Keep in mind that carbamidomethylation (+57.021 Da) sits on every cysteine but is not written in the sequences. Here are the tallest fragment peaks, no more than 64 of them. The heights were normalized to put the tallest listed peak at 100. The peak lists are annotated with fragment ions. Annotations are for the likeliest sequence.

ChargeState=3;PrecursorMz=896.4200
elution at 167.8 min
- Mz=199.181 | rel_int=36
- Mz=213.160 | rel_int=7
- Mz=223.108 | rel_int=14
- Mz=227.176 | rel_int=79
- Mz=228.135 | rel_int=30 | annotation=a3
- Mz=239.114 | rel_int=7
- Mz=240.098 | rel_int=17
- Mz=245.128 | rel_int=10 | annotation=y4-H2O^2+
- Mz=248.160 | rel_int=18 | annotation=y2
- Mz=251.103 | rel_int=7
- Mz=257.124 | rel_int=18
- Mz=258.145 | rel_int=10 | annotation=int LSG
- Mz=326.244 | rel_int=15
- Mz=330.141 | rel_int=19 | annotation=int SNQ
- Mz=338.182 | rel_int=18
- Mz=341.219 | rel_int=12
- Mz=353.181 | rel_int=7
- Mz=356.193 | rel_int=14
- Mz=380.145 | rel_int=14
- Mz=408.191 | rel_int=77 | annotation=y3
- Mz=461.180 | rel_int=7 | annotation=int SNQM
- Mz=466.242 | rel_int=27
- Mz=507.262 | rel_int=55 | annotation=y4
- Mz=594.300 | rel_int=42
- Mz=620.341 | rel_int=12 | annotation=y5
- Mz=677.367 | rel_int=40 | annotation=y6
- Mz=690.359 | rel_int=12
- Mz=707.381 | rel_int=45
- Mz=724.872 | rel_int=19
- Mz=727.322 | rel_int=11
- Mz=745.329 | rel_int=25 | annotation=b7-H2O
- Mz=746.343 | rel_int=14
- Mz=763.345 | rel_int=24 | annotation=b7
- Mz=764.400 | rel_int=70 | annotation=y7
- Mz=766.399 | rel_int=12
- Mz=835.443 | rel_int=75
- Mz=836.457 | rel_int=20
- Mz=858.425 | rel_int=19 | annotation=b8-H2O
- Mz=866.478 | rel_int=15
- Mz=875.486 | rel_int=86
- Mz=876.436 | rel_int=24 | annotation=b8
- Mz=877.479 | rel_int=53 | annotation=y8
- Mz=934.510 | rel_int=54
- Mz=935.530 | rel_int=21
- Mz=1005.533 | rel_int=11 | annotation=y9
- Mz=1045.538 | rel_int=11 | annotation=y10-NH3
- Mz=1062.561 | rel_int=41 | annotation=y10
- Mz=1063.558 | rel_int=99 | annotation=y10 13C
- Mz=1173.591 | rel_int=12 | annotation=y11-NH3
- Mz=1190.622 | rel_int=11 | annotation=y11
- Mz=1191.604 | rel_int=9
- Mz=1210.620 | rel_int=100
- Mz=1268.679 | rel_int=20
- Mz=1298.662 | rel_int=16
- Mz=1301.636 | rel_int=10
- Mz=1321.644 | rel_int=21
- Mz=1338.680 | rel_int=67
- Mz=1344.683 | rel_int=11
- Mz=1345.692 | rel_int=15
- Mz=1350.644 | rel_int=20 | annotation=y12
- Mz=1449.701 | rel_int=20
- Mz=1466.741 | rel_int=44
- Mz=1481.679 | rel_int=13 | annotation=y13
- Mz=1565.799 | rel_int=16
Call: TGPCFTVISNQMCQGQLSGIVCTK with an M+1 precursor, probability 0.70 / TGPCFTVISN[Deamidated]QMCQGQLSGIVCTK, probability 0.10 / TGPCFTVISNQ[Deamidated]MCQGQLSGIVCTK, probability 0.05
Protein match: Fibrillin-1 (FBN1, P35555)

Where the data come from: The sample originates from Homo sapiens. Cleaved with trypsin. Precursors were fragmented using HCD.